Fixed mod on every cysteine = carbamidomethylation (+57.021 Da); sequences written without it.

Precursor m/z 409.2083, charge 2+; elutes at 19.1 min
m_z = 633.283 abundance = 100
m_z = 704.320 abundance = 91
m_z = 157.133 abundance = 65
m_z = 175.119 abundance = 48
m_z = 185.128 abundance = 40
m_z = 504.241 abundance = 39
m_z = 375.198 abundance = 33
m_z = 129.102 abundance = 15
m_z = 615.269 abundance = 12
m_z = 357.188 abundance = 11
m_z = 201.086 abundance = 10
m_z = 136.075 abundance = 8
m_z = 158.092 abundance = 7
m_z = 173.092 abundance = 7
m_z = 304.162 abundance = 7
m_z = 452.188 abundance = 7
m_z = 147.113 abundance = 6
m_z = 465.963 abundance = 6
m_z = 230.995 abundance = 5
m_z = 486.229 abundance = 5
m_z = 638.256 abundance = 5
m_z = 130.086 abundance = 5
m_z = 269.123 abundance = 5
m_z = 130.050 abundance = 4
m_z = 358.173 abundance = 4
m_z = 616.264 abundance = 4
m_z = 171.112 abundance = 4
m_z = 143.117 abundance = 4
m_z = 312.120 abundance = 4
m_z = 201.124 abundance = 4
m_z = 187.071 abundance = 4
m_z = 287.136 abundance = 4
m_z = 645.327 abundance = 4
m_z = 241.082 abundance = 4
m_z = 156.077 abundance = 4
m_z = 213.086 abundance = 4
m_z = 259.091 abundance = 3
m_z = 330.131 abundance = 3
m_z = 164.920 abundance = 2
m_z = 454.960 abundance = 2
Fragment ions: 157.133 [a2], 158.092 [y1-NH3], 173.092 [internal AE-CO], 175.119 [y1], 185.128 [b2], 201.086 [internal AE], 241.082 [internal EQ(+0.98)-H2O], 259.091 [internal EQ(+0.98)], 287.136 [y2-NH3], 304.162 [y2], 312.120 [internal AEQ(+0.98)-H2O], 330.131 [internal AEQ(+0.98)], 357.188 [y3-H2O], 358.173 [y3-NH3], 375.198 [y3], 486.229 [y4-H2O], 504.241 [y4], 615.269 [y5-H2O], 633.283 [y5], 704.320 [y6]
Peptide call: LAEQ(+0.98)AER (prob. 99%)
Chemical formula: C33H56N10O14
Theoretical neutral mass: 816.3977 Da
Intensity explained: 83%
Bond coverage: 6 of 6
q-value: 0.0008
Measured neutral mass: 816.402 Da

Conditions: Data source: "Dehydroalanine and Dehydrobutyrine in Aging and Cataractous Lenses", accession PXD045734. Sample: Homo sapiens. Sample conditions: material: lens fiber cells; extract: urea-insoluble fraction; lens region: inner nucleus. Protease: trypsin. MS instrument: Q Exactive | fragmentation: HCD.